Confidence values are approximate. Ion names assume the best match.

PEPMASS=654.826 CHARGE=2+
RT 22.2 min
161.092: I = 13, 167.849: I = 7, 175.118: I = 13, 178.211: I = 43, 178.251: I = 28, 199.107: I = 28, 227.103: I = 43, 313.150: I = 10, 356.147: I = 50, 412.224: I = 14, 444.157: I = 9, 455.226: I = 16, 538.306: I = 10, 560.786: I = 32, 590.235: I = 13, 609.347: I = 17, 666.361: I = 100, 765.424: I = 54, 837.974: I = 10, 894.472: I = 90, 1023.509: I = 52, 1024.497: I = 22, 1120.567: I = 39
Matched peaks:
- 161.092: a2
- 175.118: y1
- 199.107: internal PE-CO
- 227.103: internal PE
- 356.147: internal PEQ(+0.98)
- 538.306: y4
- 560.786: y10^2+
- 609.347: y5
- 666.361: y6
- 765.424: y7
- 894.472: y8
- 1023.509: y9
- 1120.567: y10
Hits:
- TSPEQ(+0.98)VGAYTVR (99%)
Modifications: deamidation on Q5
Chemical formula: C56H89N15O21
Calculated mass: 1307.6357 Da
Bond coverage: 8 of 11
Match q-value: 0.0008
Observed mass: 1307.637 Da

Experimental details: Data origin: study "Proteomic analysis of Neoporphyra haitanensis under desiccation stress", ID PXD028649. The sample was obtained from Pyropia haitanensis. The sample: material: thalli; treatment: hydrated (control). Digestion: trypsin. Precursors were fragmented using HCD; instrument: Orbitrap Fusion Lumos.